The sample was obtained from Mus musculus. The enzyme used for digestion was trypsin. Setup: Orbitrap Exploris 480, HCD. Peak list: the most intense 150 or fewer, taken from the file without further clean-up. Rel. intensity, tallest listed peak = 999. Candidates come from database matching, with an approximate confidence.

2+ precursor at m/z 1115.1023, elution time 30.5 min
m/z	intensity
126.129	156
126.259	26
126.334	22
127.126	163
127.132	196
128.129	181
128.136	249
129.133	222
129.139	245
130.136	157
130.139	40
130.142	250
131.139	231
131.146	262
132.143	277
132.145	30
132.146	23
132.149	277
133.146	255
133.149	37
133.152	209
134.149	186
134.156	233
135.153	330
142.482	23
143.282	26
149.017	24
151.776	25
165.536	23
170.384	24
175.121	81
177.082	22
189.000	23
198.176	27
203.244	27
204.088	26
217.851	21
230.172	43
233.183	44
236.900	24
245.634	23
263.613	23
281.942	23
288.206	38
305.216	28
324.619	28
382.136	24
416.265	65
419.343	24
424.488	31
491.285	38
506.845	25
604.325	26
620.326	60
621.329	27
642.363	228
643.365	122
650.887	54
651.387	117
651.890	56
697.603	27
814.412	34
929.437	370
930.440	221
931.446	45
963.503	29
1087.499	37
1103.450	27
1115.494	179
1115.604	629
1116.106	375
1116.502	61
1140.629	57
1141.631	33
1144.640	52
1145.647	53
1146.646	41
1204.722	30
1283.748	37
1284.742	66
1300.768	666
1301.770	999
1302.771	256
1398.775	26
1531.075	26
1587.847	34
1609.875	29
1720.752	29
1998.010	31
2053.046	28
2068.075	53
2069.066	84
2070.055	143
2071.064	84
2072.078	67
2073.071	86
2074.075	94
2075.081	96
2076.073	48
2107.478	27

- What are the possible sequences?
  1. [+304.2071]-GEEGHDPK[+304.2071]EPEQLR (0.99)

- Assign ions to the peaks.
  126.129 is reporter ion, 127.126 is reporter ion, 127.132 is reporter ion, 128.129 is reporter ion, 128.136 is reporter ion, 129.133 is reporter ion, 129.139 is reporter ion, 130.136 is reporter ion, 130.139 is reporter ion, 130.142 is reporter ion, 131.139 is reporter ion, 131.146 is reporter ion, 132.143 is reporter ion, 132.145 is reporter ion, 132.146 is reporter ion, 132.149 is reporter ion, 133.146 is reporter ion, 133.149 is reporter ion, 133.152 is reporter ion, 134.149 is reporter ion, 134.156 is reporter ion, 135.153 is reporter ion, 175.121 is y1, 288.206 is y2, 305.216 is intact tag, 416.265 is y3, 491.285 is b2, 620.326 is b3, 621.329 is b3 iso1, 642.363 is y5, 643.365 is y5 iso1, 650.887 is y8++, 814.412 is b5, 929.437 is b6, 930.440 is b6 iso1, 931.446 is b6 iso2, 1283.748 is y8-NH3, 1300.768 is y8, 1301.770 is y8 iso1, 1302.771 is y8 iso2, 1398.775 is y9-NH3, 1587.847 is b9, 1609.875 is y11

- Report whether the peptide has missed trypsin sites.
  Missed after K8; count 1.